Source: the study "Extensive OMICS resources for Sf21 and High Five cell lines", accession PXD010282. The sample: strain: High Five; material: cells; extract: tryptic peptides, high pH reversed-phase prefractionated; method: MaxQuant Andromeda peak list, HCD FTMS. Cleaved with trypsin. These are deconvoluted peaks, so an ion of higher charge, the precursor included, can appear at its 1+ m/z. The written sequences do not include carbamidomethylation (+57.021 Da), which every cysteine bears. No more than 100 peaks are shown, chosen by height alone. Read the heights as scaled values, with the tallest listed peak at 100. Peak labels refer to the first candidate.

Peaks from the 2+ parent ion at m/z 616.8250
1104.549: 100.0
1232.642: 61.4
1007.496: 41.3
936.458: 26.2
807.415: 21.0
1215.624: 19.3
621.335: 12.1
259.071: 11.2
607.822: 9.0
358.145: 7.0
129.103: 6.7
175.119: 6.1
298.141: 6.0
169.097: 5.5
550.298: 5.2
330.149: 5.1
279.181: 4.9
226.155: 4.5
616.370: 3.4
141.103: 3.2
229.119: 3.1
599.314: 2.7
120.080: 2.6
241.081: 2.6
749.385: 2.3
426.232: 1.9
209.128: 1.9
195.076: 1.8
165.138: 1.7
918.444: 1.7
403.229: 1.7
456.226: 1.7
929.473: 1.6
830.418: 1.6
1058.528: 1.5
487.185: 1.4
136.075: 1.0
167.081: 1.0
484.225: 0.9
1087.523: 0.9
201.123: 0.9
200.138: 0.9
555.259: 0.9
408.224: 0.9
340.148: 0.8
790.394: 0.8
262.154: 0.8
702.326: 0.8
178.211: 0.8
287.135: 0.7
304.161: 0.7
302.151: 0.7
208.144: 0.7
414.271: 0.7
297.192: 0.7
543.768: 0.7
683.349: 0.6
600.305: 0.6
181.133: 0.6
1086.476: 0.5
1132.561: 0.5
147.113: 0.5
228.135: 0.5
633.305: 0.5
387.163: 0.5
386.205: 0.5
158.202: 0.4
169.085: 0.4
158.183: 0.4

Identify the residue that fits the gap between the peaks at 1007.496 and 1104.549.
The interval measures 97.053 and matches proline (P), residue mass 97.053.

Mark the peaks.
m/z 1104.549: y9
m/z 1232.642: parent
m/z 1007.496: y8
m/z 936.458: y7
m/z 807.415: y6
m/z 621.335: y5
m/z 607.822: parent-H2O²⁺
m/z 175.119: y1
m/z 298.141: internal-PAE
m/z 169.097: internal-PA
m/z 550.298: y4
m/z 279.181: b3-H2O
m/z 226.155: b2
m/z 141.103: internal-PA-CO
m/z 229.119: internal-VE
m/z 120.080: immonium F
m/z 426.232: b4
m/z 209.128: b2-NH3
m/z 918.444: y7-H2O
m/z 403.229: y3
m/z 830.418: b7
m/z 1058.528: b9
m/z 1087.523: y9-NH3
m/z 201.123: internal-VE-CO
m/z 555.259: internal-PAEWA
m/z 408.224: b4-H2O
m/z 790.394: y6-NH3
m/z 702.326: internal-PAEWAF
m/z 287.135: y2-NH3
m/z 304.161: y2
m/z 208.144: b2-H2O
m/z 297.192: b3
m/z 543.768: y9-H2O²⁺
m/z 683.349: b6
m/z 387.163: internal-AEW
m/z 386.205: y3-NH3

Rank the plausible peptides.
KPAEWAFVER (high, 99%)

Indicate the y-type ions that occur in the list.
y1, y2, y3, y4, y5, y6, y7, y8 and y9.

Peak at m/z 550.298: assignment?
m/z 550.298 is assigned as y4, that is, the last 4 residues (FVER), charge 1+.

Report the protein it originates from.
Large ribosomal subunit protein mL49 (LOC113503914, A0A7E5WME9, Trichoplusia ni), residues 98 to 107.

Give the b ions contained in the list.
b2, b3, b4, b6, b7 and b9.